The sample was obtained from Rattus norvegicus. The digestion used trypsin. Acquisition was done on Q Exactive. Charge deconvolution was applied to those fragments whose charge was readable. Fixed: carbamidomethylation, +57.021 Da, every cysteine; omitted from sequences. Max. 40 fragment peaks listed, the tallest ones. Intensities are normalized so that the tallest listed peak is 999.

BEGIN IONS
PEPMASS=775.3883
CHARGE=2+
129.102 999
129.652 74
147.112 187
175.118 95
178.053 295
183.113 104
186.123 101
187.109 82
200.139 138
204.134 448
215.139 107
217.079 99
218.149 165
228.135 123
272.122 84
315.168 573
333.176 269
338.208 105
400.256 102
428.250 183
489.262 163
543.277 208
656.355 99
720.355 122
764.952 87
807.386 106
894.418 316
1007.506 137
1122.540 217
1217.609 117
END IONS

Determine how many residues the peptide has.
16 residues long.

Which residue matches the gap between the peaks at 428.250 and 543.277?
The gap amounts to 115.027; the matching residue is aspartate (D) at residue mass 115.027.

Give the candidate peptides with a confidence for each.
KADIDLSSGSSGVEGK, probability 99%

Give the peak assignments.
| m/z | ion |
|---|---|
| 129.102 | y(1)-18 |
| 147.112 | y(1) |
| 183.113 | b(2)-17 |
| 186.123 | y(2)-18 |
| 187.109 | y(2)-17 |
| 200.139 | b(2) |
| 204.134 | y(2) |
| 315.168 | b(3) |
| 333.176 | y(3) |
| 400.256 | a(4) |
| 428.250 | b(4) |
| 489.262 | y(5) |
| 543.277 | b(5) |
| 656.355 | b(6) |
| 720.355 | y(8) |
| 807.386 | y(9) |
| 894.418 | y(10) |
| 1007.506 | y(11) |
| 1122.540 | y(12) |
| 1217.609 | b(13) |